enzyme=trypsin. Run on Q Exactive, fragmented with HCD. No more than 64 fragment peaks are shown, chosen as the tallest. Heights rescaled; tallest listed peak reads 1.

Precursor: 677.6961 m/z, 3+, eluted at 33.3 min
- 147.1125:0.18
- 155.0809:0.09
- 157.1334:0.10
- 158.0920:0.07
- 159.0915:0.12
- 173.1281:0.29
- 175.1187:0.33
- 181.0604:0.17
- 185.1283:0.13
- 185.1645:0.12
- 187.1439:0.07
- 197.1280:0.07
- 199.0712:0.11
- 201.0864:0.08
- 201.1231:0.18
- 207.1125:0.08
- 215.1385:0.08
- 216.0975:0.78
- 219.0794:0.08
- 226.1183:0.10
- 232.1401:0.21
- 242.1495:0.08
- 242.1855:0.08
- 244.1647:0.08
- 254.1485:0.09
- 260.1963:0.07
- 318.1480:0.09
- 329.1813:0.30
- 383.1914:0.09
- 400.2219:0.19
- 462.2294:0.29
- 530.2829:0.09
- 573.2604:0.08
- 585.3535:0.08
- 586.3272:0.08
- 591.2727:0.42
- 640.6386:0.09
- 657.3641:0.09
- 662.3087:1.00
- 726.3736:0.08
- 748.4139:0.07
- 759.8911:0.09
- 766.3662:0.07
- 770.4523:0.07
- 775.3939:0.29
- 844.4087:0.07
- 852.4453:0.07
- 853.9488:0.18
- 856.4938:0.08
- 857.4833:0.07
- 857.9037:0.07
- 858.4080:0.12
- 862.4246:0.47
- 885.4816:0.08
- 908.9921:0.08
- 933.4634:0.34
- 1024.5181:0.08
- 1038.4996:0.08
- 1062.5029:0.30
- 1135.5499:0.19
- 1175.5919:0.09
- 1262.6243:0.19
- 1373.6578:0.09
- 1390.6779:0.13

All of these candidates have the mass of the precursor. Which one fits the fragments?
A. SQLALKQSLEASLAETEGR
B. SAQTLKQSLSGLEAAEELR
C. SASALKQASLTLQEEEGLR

Final answer: A, SQLALKQSLEASLAETEGR. Matched b and y fragment ions: 17 for A, 1 for B and 2 for C.

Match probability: 99%
Matched peaks: 662.31 [y6+], 216.10 [b2+], 862.42 [y8+], 591.27 [y5+], 933.46 [y9+], 175.12 [y1+], 1062.50 [y10+], 329.18 [b3+], 173.13 [int. SL-CO], 775.39 [y7+], 462.23 [y4+], 232.14 [y2+], 1262.62 [y12+], 400.22 [b4+], 201.12 [int. SL], 1390.68 [y13+], 185.13 [int. LA], 199.07 [b2-NH3+], 157.13 [int. LA-CO], 1373.66 [y13-NH3+], 1175.59 [y11+], 383.19 [b4-NH3+], 759.89 [y14++], 573.26 [y5-H2O+], 242.15 [int. QL], 856.49 [b8+], 242.19 [int. LK], 201.09 [int. EA], 158.09 [y1-NH3+], 844.41 [y8-H2O+]